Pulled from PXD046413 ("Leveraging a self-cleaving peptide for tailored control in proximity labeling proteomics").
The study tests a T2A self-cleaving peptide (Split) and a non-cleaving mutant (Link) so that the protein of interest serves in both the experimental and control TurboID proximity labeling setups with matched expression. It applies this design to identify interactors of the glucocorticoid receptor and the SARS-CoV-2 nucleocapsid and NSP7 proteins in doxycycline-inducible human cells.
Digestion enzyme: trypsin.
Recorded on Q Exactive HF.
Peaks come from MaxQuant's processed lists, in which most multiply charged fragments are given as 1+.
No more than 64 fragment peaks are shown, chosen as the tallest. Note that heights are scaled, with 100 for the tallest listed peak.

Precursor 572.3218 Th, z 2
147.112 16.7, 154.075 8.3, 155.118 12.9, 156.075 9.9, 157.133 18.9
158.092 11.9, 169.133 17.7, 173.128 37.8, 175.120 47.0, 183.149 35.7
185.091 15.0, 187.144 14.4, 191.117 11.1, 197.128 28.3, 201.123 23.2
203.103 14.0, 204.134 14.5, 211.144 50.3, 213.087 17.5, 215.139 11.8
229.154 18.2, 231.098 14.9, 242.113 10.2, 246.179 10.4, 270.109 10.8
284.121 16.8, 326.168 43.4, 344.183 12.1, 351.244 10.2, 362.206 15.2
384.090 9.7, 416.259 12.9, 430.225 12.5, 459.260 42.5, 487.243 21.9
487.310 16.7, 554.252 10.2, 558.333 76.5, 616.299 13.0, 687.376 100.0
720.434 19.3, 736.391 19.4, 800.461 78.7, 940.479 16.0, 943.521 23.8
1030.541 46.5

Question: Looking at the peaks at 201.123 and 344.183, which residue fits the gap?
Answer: The gap amounts to 143.060; the matching residue is glutamate (E) with methylation at residue mass 143.058.

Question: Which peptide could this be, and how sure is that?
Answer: LSE(me)LEAALQR
Estimated probability: 90%
Next best: none

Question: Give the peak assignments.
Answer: 687.376 y6+ | 800.461 y7+ | 558.333 y5+ | 175.120 y1+ | 1030.541 y9+ | 326.168 b3-H2O+ | 173.128 a2+ | 943.521 y8+ | 201.123 b2+ | 213.087 int SE(me)-H2O | 231.098 int SE(me) | 203.103 int SE(me)-CO | 416.259 y3+ | 344.183 b3+ | 158.092 y1-NH3+